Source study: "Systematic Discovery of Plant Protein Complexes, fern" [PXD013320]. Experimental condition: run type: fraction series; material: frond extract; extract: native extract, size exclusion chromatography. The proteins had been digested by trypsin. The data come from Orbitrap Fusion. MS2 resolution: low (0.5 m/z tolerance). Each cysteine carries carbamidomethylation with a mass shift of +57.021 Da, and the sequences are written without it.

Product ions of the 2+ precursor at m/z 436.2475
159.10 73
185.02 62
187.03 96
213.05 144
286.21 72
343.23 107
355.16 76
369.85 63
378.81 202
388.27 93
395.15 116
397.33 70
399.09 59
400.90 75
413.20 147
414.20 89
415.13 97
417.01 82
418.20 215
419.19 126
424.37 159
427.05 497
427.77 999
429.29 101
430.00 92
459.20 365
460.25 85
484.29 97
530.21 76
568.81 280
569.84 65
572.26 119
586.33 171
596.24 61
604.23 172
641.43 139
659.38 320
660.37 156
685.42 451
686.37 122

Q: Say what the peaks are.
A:
| m/z | ion |
|---|---|
| 388.27 | y4 |
| 459.20 | y5 |
| 572.26 | y6 |
| 659.38 | y7 |
| 378.81 | y8 2+ |
| 213.05 | b2 |
| 413.20 | b4 |
| 484.29 | b5 |
| 369.85 | y8-H2O 2+ |
| 395.15 | b4-H2O |
| 185.02 | a2 |
| 427.05 | p-H2O 2+ |
| 460.25 | y5 13C |
| 660.37 | y7 13C |

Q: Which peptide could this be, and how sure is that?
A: {"DPSLAALGK": "confident"}